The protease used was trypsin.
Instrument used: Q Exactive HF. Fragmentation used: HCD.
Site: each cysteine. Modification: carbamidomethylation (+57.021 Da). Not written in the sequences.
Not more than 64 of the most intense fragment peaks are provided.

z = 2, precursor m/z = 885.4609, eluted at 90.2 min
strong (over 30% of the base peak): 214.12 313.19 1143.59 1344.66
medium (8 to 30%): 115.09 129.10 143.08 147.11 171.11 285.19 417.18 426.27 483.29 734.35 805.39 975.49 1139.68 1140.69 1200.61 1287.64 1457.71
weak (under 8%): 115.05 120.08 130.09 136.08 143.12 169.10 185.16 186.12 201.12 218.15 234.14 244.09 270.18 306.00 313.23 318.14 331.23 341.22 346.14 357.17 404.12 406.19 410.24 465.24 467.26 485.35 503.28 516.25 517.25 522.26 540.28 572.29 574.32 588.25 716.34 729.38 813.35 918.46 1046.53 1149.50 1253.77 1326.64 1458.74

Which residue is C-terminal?
K, that is, lysine.

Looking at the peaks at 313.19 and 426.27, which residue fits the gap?
Measured gap 113.08 versus residue mass 113.08: a match to leucine or isoleucine (L/I).

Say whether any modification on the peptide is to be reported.
Yes, list carbamylation on the N-terminus.

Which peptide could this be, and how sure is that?
[+43.0058]-VAVIGSGPAGLACAGDLAK, strong, 90%

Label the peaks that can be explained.
115.09 -> a_1; 129.10 -> y_1-H2O; 130.09 -> y_1-NH3; 143.08 -> b_1; 143.12 -> int AV-CO; 147.11 -> y_1; 169.10 -> int PA; 171.11 -> int AV; 186.12 -> a_2; 201.12 -> y_2-NH3; 214.12 -> b_2; 218.15 -> y_2; 244.09 -> int AGD; 270.18 -> int VIG; 285.19 -> a_3; 313.19 -> b_3; 331.23 -> y_3; 341.22 -> int AVIG; 404.12 -> int CAGD; 410.24 -> int PAGLA; 426.27 -> b_4; 483.29 -> b_5; 503.28 -> y_5; 572.29 -> y_12++; 574.32 -> y_6; 716.34 -> y_7-H2O; 734.35 -> y_7; 805.39 -> y_8; 975.49 -> y_10; 1046.53 -> y_11; 1143.59 -> y_12; 1200.61 -> y_13; 1287.64 -> y_14; 1326.64 -> y_15-H2O; 1344.66 -> y_15

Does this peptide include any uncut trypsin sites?
Count: 0.

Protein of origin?
Glutamate synthase (aspB1, Q18C58), residues 142 to 160.